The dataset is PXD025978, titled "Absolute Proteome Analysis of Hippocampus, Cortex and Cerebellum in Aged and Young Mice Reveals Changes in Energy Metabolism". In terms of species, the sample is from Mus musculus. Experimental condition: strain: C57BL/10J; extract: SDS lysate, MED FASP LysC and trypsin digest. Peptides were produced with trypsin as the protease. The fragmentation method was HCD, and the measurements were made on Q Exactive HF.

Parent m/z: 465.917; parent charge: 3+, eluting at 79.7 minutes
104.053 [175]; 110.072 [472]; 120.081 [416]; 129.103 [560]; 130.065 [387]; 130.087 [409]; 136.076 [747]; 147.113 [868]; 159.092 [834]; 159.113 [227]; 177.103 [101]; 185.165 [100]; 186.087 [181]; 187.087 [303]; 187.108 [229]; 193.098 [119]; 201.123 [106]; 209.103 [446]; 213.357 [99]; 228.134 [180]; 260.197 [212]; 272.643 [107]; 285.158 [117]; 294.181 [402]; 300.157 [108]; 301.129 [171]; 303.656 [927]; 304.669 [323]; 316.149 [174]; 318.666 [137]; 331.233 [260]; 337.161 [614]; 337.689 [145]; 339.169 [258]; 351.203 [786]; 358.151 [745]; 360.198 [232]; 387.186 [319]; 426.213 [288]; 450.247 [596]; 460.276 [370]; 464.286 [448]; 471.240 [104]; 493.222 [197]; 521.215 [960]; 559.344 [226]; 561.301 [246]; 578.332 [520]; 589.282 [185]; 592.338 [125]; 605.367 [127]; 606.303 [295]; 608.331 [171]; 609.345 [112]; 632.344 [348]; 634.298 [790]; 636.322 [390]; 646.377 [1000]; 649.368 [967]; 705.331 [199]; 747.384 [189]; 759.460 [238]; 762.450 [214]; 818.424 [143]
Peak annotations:
110.072 Imm-H
120.081 Imm-F
129.103 y1-H2O
130.087 y1-NH3
136.076 Imm-Y
147.113 y1
186.087 int AN
193.098 a2
228.134 int NL
285.158 int NLG
294.181 y2
301.129 int YH
351.203 y3
358.151 b3
464.286 y4
493.222 a4
521.215 b4
561.301 y5-NH3
578.332 y5
606.303 a5
632.344 y6-NH3
634.298 b5
649.368 y6
747.384 b6
762.450 y7
818.424 b7
First choice: GYHYIIANLGFK - fairly confident, 90%
Mods: none | Bond coverage: 9 of 11 | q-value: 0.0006 | Measured neutral mass: 1394.729 Da | Order taken from the database: G1-H3
Likely also present: AHQLWLSVEALK (3+, m/z 465.60): b2 209.103, y2 260.197, y3 331.233, b3 337.161, b4 450.247, y4 460.276, y5 559.344, b5 636.322, y6 646.377, y7 759.460